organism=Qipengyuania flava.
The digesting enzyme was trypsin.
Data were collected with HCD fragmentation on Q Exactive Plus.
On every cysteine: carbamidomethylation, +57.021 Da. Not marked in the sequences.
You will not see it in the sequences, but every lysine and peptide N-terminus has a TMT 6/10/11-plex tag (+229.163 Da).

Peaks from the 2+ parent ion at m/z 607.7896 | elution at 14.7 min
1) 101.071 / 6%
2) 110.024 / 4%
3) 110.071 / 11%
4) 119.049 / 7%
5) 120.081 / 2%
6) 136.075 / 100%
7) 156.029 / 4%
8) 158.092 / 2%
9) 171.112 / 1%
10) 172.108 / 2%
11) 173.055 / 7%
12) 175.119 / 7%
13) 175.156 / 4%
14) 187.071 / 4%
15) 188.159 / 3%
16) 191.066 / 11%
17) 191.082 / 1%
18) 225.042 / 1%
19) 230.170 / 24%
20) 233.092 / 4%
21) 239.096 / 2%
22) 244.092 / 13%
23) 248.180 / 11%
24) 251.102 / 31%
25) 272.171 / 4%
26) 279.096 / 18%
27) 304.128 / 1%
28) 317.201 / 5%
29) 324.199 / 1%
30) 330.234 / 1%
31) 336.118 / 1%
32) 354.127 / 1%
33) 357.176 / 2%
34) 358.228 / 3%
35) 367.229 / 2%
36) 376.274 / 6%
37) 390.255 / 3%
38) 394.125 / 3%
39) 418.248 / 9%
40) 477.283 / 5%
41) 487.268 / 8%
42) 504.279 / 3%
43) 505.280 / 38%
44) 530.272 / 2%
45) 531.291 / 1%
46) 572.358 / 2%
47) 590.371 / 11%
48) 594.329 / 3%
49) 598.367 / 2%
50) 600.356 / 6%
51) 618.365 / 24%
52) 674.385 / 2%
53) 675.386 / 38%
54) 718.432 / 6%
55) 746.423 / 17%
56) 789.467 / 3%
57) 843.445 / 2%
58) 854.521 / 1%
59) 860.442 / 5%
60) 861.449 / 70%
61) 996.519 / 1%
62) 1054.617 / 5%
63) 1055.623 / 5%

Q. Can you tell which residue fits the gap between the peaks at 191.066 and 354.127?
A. Gap of 163.061 observed, consistent with residue mass 163.063 for tyrosine (Y).

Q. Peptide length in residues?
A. Residue count: 10.

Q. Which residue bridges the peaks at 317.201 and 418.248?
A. The observed gap, 101.047, agrees with the residue mass of threonine (T), 101.048.

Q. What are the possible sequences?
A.
1. STSIGADYDG [almost certain]

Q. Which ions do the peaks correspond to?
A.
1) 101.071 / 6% unassigned
2) 110.024 / 4% unassigned
3) 110.071 / 11% unassigned
4) 119.049 / 7% unassigned
5) 120.081 / 2% unassigned
6) 136.075 / 100% immonium Y
7) 156.029 / 4% unassigned
8) 158.092 / 2% unassigned
9) 171.112 / 1% int IG
10) 172.108 / 2% unassigned
11) 173.055 / 7% y2-18
12) 175.119 / 7% unassigned
13) 175.156 / 4% unassigned
14) 187.071 / 4% int AD
15) 188.159 / 3% unassigned
16) 191.066 / 11% y2
17) 191.082 / 1% unassigned
18) 225.042 / 1% unassigned
19) 230.170 / 24% tag ion
20) 233.092 / 4% unassigned
21) 239.096 / 2% unassigned
22) 244.092 / 13% int GAD
23) 248.180 / 11% unassigned
24) 251.102 / 31% int DY-28
25) 272.171 / 4% unassigned
26) 279.096 / 18% int DY
27) 304.128 / 1% unassigned
28) 317.201 / 5% b1
29) 324.199 / 1% unassigned
30) 330.234 / 1% unassigned
31) 336.118 / 1% y3-18
32) 354.127 / 1% y3
33) 357.176 / 2% int IGAD
34) 358.228 / 3% unassigned
35) 367.229 / 2% unassigned
36) 376.274 / 6% unassigned
37) 390.255 / 3% a2
38) 394.125 / 3% int DYD
39) 418.248 / 9% b2
40) 477.283 / 5% a3
41) 487.268 / 8% b3-18
42) 504.279 / 3% unassigned
43) 505.280 / 38% b3
44) 530.272 / 2% unassigned
45) 531.291 / 1% unassigned
46) 572.358 / 2% unassigned
47) 590.371 / 11% a4
48) 594.329 / 3% unassigned
49) 598.367 / 2% unassigned
50) 600.356 / 6% b4-18
51) 618.365 / 24% b4
52) 674.385 / 2% unassigned
53) 675.386 / 38% b5
54) 718.432 / 6% a6
55) 746.423 / 17% b6
56) 789.467 / 3% unassigned
57) 843.445 / 2% b7-18
58) 854.521 / 1% unassigned
59) 860.442 / 5% unassigned
60) 861.449 / 70% b7
61) 996.519 / 1% unassigned
62) 1054.617 / 5% unassigned
63) 1055.623 / 5% unassigned

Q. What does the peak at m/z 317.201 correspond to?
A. m/z 317.201 = b1; the first residue (S), charge 1+.